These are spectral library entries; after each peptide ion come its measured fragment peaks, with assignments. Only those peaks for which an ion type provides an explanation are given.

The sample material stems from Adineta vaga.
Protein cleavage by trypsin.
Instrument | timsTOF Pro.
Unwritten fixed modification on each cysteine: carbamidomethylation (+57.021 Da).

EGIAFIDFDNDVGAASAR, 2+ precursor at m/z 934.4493
(246.155,2) [y2] (272.158,3) [a3] (282.144,5) [b3-H2O]
(300.155,8) [b3] (333.188,8) [y3] (343.198,3) [a4]
(353.184,13) [b4-H2O] (371.193,16) [b4] (389.218,2) [int. GIAF]
(404.226,12) [y4] (475.260,12) [y5] (490.266,18) [a5]
(500.250,19) [b5-H2O] (518.262,29) [b5] (532.285,47) [y6]
(1237.540,6) [b11] (1333.612,3) [y13-NH3] (1336.604,5) [b12]
(1350.630,32) [y13] (1480.681,6) [y14-NH3] (1497.698,21) [y14]
(1550.717,4) [y15-H2O] (1568.739,19) [y15] (1681.812,4) [y16]
(1867.884,100) [precursor]
Probability correct: 0.99

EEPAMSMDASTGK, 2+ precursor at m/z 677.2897
(231.098,4) [a2] (300.139,3) [int. PAM] (338.137,5) [b3-H2O]
(392.214,2) [y4] (409.173,6) [b4-H2O] (427.180,2) [b4]
(463.254,6) [y5] (539.241,3) [y11-H2O++] (540.216,3) [b5-H2O]
(578.280,8) [y6] (627.252,1) [b6-H2O] (633.239,3) [int. PAMSMD]
(709.319,15) [y7] (796.353,39) [y8] (909.384,1) [y9-H2O]
(927.392,25) [y9] (980.424,1) [y10-H2O] (998.427,14) [y10]
(1095.483,100) [y11]
Probability correct: 0.99

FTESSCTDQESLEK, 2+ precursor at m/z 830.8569
(360.154,7) [b3-H2O] (389.240,4) [y3] (465.200,6) [b4]
(476.273,9) [y4] (534.221,6) [b5-H2O] (605.317,9) [y5]
(694.252,4) [b6-H2O] (697.789,4) [y12-H2O++] (733.373,11) [y6]
(748.804,3) [y13-NH3++] (821.854,20) [precursor-H2O++] (822.343,6) [precursor-NH3++]
(848.405,14) [y7] (928.333,5) [b8] (949.446,20) [y8]
(1109.479,20) [y9] (1196.512,21) [y10] (1283.542,24) [y11]
(1394.571,6) [y12-H2O] (1412.583,23) [y12] (1495.634,4) [y13-H2O]
(1513.635,14) [y13] (1660.702,100) [precursor]
Probability correct: 0.99

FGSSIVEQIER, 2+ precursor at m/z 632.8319
(274.116,3) [b3-H2O] (292.129,4) [b3] (304.162,3) [y2]
(361.153,13) [b4-H2O] (379.161,6) [b4] (417.247,8) [y3]
(464.248,8) [a5] (474.238,4) [b5-H2O] (492.245,8) [b5]
(521.781,3) [y9-H2O++] (527.300,3) [y4-H2O] (528.282,3) [y4-NH3]
(545.306,23) [y4] (550.292,2) [y10-H2O++] (563.320,3) [a6]
(573.303,3) [b6-H2O] (591.311,3) [b6] (623.830,5) [precursor-H2O++]
(624.315,10) [precursor-NH3++] (656.333,9) [y5-H2O] (674.347,67) [y5]
(773.417,100) [y6] (886.500,27) [y7] (973.530,27) [y8]
(1060.571,11) [y9] (1099.577,3) [y10-H2O] (1117.580,22) [y10]
(1264.657,17) [precursor]
Probability correct: 0.99

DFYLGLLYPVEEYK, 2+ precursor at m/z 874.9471
(235.108,10) [a2] (263.103,16) [b2] (277.154,5) [int. YL]
(310.176,5) [y2] (326.172,3) [int. PVE] (334.179,6) [int. YLG]
(421.209,6) [y3-H2O] (424.224,3) [int. FYL] (426.167,40) [b3]
(439.220,6) [y3] (447.261,7) [int. YLGL] (455.213,6) [int. PVEE]
(539.251,11) [b4] (568.266,27) [y4] (578.262,6) [b5-H2O]
(596.273,44) [b5] (618.278,9) [int. PVEEY] (681.358,13) [a6]
(691.346,6) [b6-H2O] (709.357,39) [b6] (764.383,100) [y6]
(794.449,5) [a7] (804.432,4) [b7-H2O] (822.442,20) [b7]
(927.446,89) [y7] (1040.530,64) [y8] (1153.614,19) [y9]
(1210.637,62) [y10] (1323.723,17) [y11]
Probability correct: 0.99